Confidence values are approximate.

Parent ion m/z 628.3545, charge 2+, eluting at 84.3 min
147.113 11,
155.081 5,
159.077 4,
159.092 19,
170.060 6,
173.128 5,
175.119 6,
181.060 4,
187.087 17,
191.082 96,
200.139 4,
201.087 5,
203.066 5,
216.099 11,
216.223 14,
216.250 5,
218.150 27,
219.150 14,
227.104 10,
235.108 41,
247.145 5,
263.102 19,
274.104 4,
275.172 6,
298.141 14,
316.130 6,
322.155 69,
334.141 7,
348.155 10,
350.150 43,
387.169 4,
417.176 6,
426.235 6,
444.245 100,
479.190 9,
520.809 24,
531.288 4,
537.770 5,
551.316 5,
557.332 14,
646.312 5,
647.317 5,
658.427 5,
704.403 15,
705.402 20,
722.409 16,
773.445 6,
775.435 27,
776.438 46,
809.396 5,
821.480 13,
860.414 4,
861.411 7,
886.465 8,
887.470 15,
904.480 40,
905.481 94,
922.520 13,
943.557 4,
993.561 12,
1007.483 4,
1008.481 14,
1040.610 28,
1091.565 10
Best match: SQPGLDLLLGSR (fairly confident)
Precursor mass error: +1.0 ppm; Intensity explained: 8%; Protein match: Sulfhydryl oxidase (QSOX2, E1BBS6); Species: Bos taurus; Precursor neutral mass: 1254.694 Da; Order not shown by the fragments: S1-Q2, G4-L5, L7-S11
Fragment annotation:
175.119: y1
658.427: y6
773.445: y7
943.557: y9
1040.610: y10
520.809: y10(2+)
216.099: b2
Likely co-fragmented peptide: DFATVYVEAIK (2+), giving y1 147.113, b2 263.102, b3 334.141, y6 722.409, y7 821.480, y8 922.520, y9 993.561

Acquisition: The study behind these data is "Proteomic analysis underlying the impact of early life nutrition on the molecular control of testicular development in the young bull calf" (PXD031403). The sample was obtained from Bos taurus. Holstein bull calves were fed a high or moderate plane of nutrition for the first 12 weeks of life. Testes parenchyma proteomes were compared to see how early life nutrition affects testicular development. The sample: material: testes parenchyma. Digestion was done with trypsin. MS/MS on Q Exactive, fragmentation by HCD.